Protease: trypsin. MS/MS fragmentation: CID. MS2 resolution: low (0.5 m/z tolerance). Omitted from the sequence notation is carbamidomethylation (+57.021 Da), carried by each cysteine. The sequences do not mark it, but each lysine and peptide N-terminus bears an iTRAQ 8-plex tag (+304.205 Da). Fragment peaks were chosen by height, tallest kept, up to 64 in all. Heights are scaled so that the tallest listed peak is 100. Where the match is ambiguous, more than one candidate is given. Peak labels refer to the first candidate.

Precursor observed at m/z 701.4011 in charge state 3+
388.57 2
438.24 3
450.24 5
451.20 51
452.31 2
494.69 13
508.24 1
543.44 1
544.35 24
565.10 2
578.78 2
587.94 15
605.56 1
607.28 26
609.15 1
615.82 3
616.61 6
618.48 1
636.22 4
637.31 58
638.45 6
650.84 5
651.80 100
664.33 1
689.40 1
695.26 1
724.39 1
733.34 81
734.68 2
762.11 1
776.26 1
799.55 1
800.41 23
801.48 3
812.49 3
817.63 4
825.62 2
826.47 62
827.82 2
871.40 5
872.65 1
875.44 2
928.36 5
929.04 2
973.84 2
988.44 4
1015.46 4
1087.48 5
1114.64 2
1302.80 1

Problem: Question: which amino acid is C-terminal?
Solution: Lysine, written K.

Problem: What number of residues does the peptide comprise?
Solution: The peptide is 14 residues long.

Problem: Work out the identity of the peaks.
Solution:
* 438.24 = b6(2+)
* 451.20 = y1
* 452.31 = y1 13C
* 494.69 = b7(2+)
* 544.35 = b8(2+)
* 587.94 = b9(2+)
* 607.28 = b10-H2O(2+)
* 637.31 = y2
* 638.45 = y2 13C
* 651.80 = b11(2+)
* 733.34 = b12(2+)
* 800.41 = y3
* 801.48 = y3 13C
* 826.47 = b13(2+)
* 871.40 = y4
* 875.44 = b6
* 928.36 = y5
* 988.44 = b7
* 1015.46 = y6
* 1087.48 = b8

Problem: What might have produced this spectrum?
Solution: NTGAQVIVSGAYWK
Chance of being right: 99%